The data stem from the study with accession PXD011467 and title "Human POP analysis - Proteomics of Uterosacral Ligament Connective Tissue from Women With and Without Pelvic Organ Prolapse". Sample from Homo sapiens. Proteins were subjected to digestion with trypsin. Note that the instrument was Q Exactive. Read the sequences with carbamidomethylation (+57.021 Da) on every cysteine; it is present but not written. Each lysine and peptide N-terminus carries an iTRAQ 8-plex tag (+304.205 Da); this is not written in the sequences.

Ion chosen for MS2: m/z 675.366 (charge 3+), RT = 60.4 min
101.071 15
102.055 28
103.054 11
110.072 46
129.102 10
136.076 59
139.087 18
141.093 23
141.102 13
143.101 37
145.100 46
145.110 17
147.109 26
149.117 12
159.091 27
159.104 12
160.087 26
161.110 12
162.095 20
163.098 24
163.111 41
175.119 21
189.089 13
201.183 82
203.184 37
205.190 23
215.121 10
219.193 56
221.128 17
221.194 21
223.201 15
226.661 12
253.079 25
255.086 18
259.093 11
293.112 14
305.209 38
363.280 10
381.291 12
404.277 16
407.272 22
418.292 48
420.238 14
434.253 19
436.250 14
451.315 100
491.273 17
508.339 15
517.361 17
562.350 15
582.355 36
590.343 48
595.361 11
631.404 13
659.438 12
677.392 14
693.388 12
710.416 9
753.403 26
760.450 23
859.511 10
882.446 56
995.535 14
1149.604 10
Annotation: {"451.315": "y1", "582.355": "y2", "710.416": "y3", "434.253": "b1", "491.273": "b2", "590.343": "b3", "753.403": "b4", "882.446": "b5", "995.535": "b6", "693.388": "y3-NH3", "1149.604": "b8-H2O", "562.350": "a3", "101.071": "imm. Q", "102.055": "imm. E", "136.076": "imm. Y", "305.209": "tag ion"}
Leading candidate: EGVYELATFQMK
Conf.: 0.99
Elemental formula: C78[13C]14H146N20[15N]2O26S | Monoisotopic mass: 2023.0910 Da | Observed mass: 2023.076 Da | Order not fixed by the main ion series: A7-F9